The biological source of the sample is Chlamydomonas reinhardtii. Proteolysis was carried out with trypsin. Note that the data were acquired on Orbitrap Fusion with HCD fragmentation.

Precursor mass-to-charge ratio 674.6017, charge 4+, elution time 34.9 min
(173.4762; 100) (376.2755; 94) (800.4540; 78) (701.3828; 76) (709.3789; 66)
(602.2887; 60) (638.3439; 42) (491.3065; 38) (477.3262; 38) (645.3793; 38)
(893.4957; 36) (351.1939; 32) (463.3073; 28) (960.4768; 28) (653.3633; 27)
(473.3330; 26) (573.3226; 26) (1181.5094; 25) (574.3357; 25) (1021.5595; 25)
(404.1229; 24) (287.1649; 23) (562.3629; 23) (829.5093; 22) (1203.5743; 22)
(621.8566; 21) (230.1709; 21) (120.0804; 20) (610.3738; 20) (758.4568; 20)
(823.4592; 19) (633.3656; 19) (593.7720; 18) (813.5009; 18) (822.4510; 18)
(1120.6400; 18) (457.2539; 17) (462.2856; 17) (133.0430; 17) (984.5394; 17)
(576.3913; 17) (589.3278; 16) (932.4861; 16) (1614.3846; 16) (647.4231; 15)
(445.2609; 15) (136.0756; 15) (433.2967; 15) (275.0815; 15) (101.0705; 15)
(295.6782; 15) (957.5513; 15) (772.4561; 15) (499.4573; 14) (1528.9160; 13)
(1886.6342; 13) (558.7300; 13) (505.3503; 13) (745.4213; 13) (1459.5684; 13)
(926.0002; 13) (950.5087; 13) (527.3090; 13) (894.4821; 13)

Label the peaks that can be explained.
376.2755: y1, 491.3065: y2, 638.3439: y3, 709.3789: y4, 822.4510: y5, 893.4957: y6, 1021.5595: y7, 1120.6400: y8, 445.2609: b2, 573.3226: b3, 701.3828: b4, 800.4540: b5, 960.4768: b6, 1203.5743: b8, 645.3793: y4-CH4SO, 772.4561: a5, 932.4861: a6, 404.1229: int C[+57.0215]NE, 101.0705: immonium Q, 133.0430: immonium C(cam), 230.1709: whole tag

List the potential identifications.
1. [+229.1629]-TNQQVC[+57.0215]NELASTVQALAM[+15.9949]DK[+229.1629] (confidence 99%)

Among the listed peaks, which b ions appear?
b2, b3, b4, b5, b6 and b8.

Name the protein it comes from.
Pherophorin domain-containing protein (CHLRE_05g238687v5, A0A2K3DT09), residues 472 to 491.

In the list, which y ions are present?
y1, y2, y3, y4, y5, y6, y7 and y8.

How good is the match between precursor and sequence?
The theoretical m/z is 674.6003, which gives an error of +2.0 ppm.